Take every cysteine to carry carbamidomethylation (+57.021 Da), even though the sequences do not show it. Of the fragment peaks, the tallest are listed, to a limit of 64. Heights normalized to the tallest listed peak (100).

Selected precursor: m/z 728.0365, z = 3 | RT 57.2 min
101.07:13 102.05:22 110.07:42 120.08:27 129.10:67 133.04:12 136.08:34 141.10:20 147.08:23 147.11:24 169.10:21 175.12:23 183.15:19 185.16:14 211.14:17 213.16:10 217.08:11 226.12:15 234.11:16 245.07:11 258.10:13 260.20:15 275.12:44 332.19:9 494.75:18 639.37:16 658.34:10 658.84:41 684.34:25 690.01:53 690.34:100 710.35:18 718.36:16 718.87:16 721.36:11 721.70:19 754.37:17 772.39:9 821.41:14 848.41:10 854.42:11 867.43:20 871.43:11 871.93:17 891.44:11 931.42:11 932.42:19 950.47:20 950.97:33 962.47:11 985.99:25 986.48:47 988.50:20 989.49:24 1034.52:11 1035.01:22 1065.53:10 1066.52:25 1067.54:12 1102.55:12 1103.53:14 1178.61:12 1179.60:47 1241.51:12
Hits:
1. IPAGTTYYLVN(+0.98)PHDHQNLK, probability 98%
PTMs: deamidation on N11 | Calculated monoisotopic mass: 2181.0855 Da | Error: +1.0 ppm | Residues whose order the peaks leave open: G4-T5, L9-V10, H15-N17
Ions assigned: 147.11 = y1+, 260.20 = y2+, 639.37 = y5+, 754.37 = y6+, 891.44 = y7+, 988.50 = y8+, 494.75 = y8++, 1103.53 = y9+, 658.34 = y11++, 821.41 = y13++, 871.93 = y14++, 950.97 = y16++, 986.48 = y17++, 1035.01 = y18++, 690.34 = y18+++, 211.14 = b2+, 867.43 = b8+, 772.39 = b14++, 129.10 = y1-H2O+, 183.15 = a2+, 226.12 = internal-PAG, 101.07 = Imm-Q, 110.07 = Imm-H, 136.08 = Imm-Y

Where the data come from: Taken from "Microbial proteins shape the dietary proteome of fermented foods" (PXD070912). The sample: material: tempeh; extract: SDS lysate, S-Trap tryptic peptides. The proteins had been digested by trypsin. MS instrument: Orbitrap Exploris 480 | fragmentation: HCD.